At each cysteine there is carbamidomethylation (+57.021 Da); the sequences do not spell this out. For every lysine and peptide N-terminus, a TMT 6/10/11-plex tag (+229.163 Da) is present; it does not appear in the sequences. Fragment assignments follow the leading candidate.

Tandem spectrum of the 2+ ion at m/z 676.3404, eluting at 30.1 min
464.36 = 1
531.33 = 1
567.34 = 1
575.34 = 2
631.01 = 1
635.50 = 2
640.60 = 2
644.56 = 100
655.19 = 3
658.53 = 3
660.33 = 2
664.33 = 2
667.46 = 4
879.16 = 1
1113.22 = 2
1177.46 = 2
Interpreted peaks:
- prec-H2O(2+), 667.46
- b8, 1177.46
What it could be:
  M(+15.99)SVEEQIDR, probability 90%
PTMs: oxidation on M1; Calculated mass: 1350.6652 Da; Backbone bonds with an ion: 1 of 8; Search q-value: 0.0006; Taxon: Homo sapiens

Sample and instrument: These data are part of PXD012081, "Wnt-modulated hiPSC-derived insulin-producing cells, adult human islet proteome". Species sampled: Homo sapiens. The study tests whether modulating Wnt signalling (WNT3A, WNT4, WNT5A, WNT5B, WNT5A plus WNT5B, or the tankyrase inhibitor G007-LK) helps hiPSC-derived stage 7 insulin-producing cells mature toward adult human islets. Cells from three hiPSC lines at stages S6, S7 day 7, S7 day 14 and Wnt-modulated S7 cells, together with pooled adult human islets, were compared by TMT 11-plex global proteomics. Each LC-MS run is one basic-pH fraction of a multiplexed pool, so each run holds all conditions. Conditions of this sample: run type: fraction series; material: hiPSC-derived pancreatic endocrine cells and adult pancreatic islets (mixed in TMT pool); extract: basic pH reversed-phase peptide fraction. The proteins had been digested by trypsin. The fragmentation method was CID, and the measurements were made on Orbitrap Fusion. Fragment m/z values are accurate only to about 0.5.